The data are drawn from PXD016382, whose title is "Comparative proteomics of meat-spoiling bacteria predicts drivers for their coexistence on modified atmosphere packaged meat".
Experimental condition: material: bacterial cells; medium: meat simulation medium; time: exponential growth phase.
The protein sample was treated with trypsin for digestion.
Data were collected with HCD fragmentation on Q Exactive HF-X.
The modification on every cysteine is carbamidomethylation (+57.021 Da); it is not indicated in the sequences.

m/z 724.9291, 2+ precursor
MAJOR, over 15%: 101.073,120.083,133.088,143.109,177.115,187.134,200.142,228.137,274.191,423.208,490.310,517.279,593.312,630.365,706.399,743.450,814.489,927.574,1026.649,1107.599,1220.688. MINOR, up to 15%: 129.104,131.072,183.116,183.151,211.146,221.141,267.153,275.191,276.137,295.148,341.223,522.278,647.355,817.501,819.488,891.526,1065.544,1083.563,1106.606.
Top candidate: FFQVLALIPGTSR
Match confidence: 0.99
Modifications: none; Mass error: +17.2 ppm; Intensity explained: 37%; Backbone bonds with an ion: 7 of 12; Taxon: Carnobacterium maltaromaticum; Precursor neutral mass: 1447.844 Da
Peaks accounted for: [(101.073, "immonium Q"), (120.083, "immonium F"), (267.153, "a2"), (295.148, "b2"), (341.223, "int(QVL)"), (423.208, "b3"), (517.279, "y5"), (522.278, "b4"), (630.365, "y6"), (706.399, "b6"), (743.450, "y7"), (814.489, "y8"), (819.488, "b7"), (927.574, "y9"), (1026.649, "y10")]